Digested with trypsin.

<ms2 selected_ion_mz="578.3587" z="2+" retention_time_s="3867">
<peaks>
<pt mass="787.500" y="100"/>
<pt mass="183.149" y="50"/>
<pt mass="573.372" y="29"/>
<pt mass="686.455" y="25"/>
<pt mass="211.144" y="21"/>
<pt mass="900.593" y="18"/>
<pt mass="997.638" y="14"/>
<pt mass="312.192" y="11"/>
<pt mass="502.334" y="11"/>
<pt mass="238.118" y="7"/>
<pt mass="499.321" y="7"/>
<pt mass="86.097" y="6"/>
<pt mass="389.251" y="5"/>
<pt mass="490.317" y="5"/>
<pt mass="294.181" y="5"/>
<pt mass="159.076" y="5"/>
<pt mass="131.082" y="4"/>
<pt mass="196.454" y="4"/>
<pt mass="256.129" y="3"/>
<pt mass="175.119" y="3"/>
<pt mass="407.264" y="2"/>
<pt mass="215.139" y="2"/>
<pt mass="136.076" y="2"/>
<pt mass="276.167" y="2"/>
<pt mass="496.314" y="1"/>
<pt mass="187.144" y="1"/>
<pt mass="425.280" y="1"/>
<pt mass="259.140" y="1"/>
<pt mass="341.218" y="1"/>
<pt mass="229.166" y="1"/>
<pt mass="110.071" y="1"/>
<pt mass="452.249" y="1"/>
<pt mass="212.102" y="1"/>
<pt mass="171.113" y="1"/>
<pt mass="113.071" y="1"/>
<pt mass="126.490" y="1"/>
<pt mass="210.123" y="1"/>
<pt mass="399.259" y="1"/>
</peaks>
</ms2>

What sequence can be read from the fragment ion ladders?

Precursor record: m/z 578.3587 | charge 2+ | neutral mass 1154.703 Da.

Here is the y series, read from the C-terminus and starting from water plus a proton (19.018):
y1 175.119: +156.101 = R
y2 276.167: +101.048 = T
y3 389.251: +113.084 = L/I
y4 502.334: +113.083 = L/I
y5 573.372: +71.038 = A
y6 686.455: +113.083 = L/I
y7 787.500: +101.045 = T
y8 900.593: +113.093 = L/I
y9 997.638: +97.045 = P
The whole peptide (MH+) lies 158.07 above the last y ion, matching a gap that fits A + S, or G + T (order open)

b series, read from the N-terminus, beginning at a proton (1.007):
b2 159.076: +158.069 = a gap that fits A + S, or G + T (order open)
b3 256.129: +97.053 = P

What the steps support is (158.069 Da)PLTLALLTR; they leave the rest open. I and L are not distinguished.

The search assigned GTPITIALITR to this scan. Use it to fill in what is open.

GT accounts for the 158.069 gap (calc. 158.069).
The whole peptide comes to 1154.702 Da, against 1154.703 measured.

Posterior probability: 99%
Explained peaks:
  86.097 immonium L/I
  131.082 a2+
  159.076 b2+
  175.119 y1+
  183.149 internal PI-CO
  187.144 internal IT-CO
  211.144 internal PI
  215.139 internal IT
  238.118 b3-H2O+
  256.129 b3+
  259.140 y2-NH3+
  276.167 y2+
  294.181 internal TPI-H2O
  312.192 internal TPI
  389.251 y3+
  399.259 internal ITIA
  452.249 b5-H2O+
  490.317 y9-H2O++
  496.314 internal PITIA
  499.321 y9++
  502.334 y4+
  573.372 y5+
  686.455 y6+
  787.500 y7+
  900.593 y8+
  997.638 y9+